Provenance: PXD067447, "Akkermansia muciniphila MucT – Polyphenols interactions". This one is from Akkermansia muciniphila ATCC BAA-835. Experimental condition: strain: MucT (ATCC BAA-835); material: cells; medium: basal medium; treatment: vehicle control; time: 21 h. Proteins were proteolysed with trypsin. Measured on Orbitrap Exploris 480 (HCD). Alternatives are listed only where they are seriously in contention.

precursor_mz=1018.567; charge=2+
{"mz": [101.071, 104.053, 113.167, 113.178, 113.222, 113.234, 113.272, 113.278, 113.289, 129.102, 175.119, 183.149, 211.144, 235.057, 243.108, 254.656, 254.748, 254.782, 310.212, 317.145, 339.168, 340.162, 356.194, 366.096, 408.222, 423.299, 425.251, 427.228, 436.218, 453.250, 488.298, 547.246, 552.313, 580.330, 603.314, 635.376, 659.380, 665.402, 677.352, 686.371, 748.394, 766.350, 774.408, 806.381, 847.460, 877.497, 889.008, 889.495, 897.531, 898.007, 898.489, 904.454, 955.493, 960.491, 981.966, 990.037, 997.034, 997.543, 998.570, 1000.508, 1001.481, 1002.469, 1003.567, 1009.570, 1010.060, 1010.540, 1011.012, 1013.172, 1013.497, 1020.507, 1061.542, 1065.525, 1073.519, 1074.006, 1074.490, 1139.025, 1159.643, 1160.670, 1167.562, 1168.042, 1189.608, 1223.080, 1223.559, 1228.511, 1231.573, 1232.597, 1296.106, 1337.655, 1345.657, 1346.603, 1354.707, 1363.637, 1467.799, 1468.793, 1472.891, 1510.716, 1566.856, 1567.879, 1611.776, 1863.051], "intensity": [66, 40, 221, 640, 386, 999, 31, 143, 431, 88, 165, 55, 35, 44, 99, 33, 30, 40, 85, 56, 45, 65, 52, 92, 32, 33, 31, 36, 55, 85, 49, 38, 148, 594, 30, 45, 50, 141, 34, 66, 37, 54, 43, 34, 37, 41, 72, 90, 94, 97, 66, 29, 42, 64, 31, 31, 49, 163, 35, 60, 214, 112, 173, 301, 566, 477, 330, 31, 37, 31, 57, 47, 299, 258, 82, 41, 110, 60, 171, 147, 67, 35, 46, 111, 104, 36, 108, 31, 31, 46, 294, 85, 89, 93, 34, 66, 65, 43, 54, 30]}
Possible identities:
- GGQPIVLPDRGVVALQSSSR - 99%
Theoretical neutral mass: 2035.1174 Da | Share of listed intensity explained: 32% | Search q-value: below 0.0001 | From protein: SSS sodium solute transporter superfamily (Amuc_0970, B2UQR7) | Organism: Akkermansia muciniphila | Observed mass: 2035.119 Da | Order not shown by the fragments: G2-Q3, P8-D9, G11-V12, L15-Q16
Interpreted peaks: 175.119 y1, 436.218 y4, 677.352 y6, 748.394 y7, 847.460 y8, 1003.567 y10, 1159.643 y11, 580.330 y11++, 686.371 y13++, 897.531 y17++, 990.037 y19++, 243.108 b3, 340.162 b4, 453.250 b5, 552.313 b6, 665.402 b7, 547.246 y5-NH3, 1354.707 y13-NH3, 1467.799 y14-NH3, 1566.856 y15-NH3, 889.008 y17-NH3++, 425.251 a5, 1009.570 p-H2O++, 1010.060 p-NH3++, 310.212 int(PIV), 423.299 int(PIVL), 635.376 int(PIVLPD), 101.071 Imm-Q, 1468.793 y14-NH3 isotope